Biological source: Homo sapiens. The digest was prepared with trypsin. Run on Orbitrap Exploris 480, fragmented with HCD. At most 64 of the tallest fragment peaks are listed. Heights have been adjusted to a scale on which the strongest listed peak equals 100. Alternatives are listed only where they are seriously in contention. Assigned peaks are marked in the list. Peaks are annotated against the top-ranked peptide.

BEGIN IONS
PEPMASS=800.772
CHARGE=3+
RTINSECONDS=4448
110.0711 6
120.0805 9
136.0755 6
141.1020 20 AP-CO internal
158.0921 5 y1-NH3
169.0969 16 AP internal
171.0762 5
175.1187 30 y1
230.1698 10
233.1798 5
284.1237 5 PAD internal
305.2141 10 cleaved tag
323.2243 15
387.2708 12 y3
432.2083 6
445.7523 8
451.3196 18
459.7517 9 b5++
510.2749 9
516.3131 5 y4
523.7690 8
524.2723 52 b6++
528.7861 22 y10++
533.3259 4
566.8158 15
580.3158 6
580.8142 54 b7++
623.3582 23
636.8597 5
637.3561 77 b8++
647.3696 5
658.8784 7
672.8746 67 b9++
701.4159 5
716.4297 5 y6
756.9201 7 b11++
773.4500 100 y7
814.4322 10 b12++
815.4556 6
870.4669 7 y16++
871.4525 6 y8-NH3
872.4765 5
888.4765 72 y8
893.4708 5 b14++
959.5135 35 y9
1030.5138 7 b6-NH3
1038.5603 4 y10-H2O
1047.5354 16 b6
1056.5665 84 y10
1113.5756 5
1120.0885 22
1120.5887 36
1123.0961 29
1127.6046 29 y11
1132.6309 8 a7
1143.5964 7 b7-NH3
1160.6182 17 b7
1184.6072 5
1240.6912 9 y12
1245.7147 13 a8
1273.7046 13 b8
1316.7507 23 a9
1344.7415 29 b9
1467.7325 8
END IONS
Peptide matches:
- (tmtpro)-AREQEELLAPADGTVELVR (firm, 99%)
Calculated mass: 2399.2981 Da
Cleavages seen: 14 of 18
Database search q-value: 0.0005
Protein match: Thymidine phosphorylase (TYMP, P19971)
Position in protein: 375-393
Organism: Homo sapiens